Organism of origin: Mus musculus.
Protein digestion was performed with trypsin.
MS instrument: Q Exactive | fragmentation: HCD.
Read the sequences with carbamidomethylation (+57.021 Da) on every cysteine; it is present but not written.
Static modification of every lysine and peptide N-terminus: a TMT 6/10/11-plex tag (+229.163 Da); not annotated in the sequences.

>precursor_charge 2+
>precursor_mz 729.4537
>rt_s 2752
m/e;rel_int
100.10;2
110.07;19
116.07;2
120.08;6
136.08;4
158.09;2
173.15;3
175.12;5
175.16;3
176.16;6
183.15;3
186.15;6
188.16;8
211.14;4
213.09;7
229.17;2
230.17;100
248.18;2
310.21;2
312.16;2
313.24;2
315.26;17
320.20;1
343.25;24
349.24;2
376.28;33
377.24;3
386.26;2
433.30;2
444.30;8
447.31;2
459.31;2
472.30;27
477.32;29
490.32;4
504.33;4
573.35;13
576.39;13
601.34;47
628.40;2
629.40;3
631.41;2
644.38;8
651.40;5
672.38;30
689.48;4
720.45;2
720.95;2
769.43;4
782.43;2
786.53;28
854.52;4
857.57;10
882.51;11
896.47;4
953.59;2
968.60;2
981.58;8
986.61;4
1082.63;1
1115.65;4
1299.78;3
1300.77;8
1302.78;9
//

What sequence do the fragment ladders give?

The neutral mass of the precursor (m/z 729.4537, 2+) is 1456.893 Da.

y ions in order from the C-terminus, measured from water plus a proton (19.018):
y1 376.28: +357.26 = K(+229.16)
y2 477.32: +101.04 = T
y3 576.39: +99.07 = V
y4 689.48: +113.09 = L/I
y5 786.53: +97.05 = P
y6 857.57: +71.04 = A
y7 986.61: +129.04 = E
y8 1115.65: +129.04 = E
Delta mass, final y ion to intact peptide (MH+): 342.25 = L/I with the terminal +229.16

b ladder, read from the N-terminal end, beginning with a proton (1.007):
b1 343.25: +342.24 = L/I with the terminal +229.16
b2 472.30: +129.05 = E
b3 601.34: +129.04 = E
b4 672.38: +71.04 = A
b5 769.43: +97.05 = P
b6 882.51: +113.08 = L/I
b7 981.58: +99.07 = V
b8 1082.63: +101.05 = T
From the last b ion to the whole peptide (MH+, less water): 357.26 = K(+229.16)

The match is the peptide LEEAPLVTK. Its calculated mass is 1456.891 Da. Caveat: nothing in these steps tells L from I.

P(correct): 0.99
Peak identities:
| m/z | ion |
|---|---|
| 376.28 | y1 |
| 477.32 | y2 |
| 576.39 | y3 |
| 689.48 | y4 |
| 786.53 | y5 |
| 857.57 | y6 |
| 986.61 | y7 |
| 1115.65 | y8 |
| 343.25 | b1 |
| 472.30 | b2 |
| 601.34 | b3 |
| 672.38 | b4 |
| 769.43 | b5 |
| 882.51 | b6 |
| 981.58 | b7 |
| 1082.63 | b8 |
| 459.31 | y2-H2O |
| 968.60 | y7-H2O |
| 315.26 | a1 |
| 444.30 | a2 |
| 573.35 | a3 |
| 644.38 | a4 |
| 854.52 | a6 |
| 953.59 | a7 |
| 720.45 | p-H2O++ |
| 183.15 | int(PL-CO) |
| 211.14 | int(PL) |
| 310.21 | int(PLV) |
| 230.17 | cleaved tag |
| 720.95 | p-H2O++ M+1 |